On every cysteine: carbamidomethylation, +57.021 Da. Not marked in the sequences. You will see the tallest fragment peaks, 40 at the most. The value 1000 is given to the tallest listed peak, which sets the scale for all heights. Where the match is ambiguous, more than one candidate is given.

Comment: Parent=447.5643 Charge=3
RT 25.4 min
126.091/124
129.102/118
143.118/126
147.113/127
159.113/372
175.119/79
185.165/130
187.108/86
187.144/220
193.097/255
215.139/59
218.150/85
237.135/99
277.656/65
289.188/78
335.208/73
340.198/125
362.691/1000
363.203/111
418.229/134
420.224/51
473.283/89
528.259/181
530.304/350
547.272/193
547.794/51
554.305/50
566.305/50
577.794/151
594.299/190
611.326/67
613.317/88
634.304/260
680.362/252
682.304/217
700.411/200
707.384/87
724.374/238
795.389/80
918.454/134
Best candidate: SVVHGNLSEEAAK
Assignment confidence: secure
PTMs: none
Theoretical neutral mass: 1339.6732 Da
Error: -1.6 ppm
Share of listed intensity explained: 35%
Cleavages seen: 10 of 12
Organism: Homo sapiens
Measured neutral mass: 1339.671 Da
Residues whose order the peaks leave open: S1-V2, G5-N6
Peak annotations: 147.11 = y1, 218.15 = y2, 289.19 = y3, 418.23 = y4, 547.27 = y5, 634.30 = y6, 918.45 = y9, 528.26 = y10++, 577.79 = y11++, 187.11 = b2, 594.30 = b6, 707.38 = b7, 129.10 = y1-H2O, 159.11 = a2, 566.31 = a6

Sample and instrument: Sampled organism(s): Homo sapiens. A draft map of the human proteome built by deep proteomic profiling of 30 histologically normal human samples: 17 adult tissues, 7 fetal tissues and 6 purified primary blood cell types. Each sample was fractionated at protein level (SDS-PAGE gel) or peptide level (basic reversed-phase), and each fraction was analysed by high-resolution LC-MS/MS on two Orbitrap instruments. Fragmentation type: HCD.